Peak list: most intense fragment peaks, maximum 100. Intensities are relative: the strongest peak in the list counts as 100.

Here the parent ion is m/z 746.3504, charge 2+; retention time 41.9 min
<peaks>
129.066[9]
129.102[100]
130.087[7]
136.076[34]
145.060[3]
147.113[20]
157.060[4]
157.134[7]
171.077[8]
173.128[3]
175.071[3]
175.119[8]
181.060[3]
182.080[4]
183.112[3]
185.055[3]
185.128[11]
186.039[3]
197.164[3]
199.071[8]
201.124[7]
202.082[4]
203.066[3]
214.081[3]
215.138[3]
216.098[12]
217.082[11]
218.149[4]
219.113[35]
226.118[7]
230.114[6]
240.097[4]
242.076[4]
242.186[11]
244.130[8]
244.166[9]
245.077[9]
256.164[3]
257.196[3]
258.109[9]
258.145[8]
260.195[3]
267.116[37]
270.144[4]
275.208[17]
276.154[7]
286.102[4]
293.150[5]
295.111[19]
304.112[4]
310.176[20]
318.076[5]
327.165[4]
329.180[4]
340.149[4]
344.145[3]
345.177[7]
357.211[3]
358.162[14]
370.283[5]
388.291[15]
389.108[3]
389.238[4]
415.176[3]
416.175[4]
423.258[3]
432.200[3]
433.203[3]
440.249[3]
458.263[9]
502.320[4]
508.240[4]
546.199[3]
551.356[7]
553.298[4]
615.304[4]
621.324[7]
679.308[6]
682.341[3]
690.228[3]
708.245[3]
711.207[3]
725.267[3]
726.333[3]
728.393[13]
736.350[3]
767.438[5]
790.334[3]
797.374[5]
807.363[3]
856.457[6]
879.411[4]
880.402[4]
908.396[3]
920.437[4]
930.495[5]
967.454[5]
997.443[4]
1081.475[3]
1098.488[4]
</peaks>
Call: TN(deam)SGSNYTDKLKY (likely, 80%)
Measured neutral mass: 1490.686 Da
Identified fragments:
  182.080 y1
  310.176 y2
  423.258 y3
  551.356 y4
  767.438 y6
  930.495 y7
  217.082 b2
  304.112 b3
  725.267 b7
  293.150 y2-17
  199.071 b2-18
  286.102 b3-18
  708.245 b7-17
  136.076 Y immonium

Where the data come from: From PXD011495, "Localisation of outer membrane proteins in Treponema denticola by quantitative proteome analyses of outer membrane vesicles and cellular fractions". In terms of species, the sample is from Treponema denticola ATCC 35405. The sample: strain: ATCC 35405. The proteins had been digested by trypsin. MS2 spectra: HCD, acquired on Q Exactive.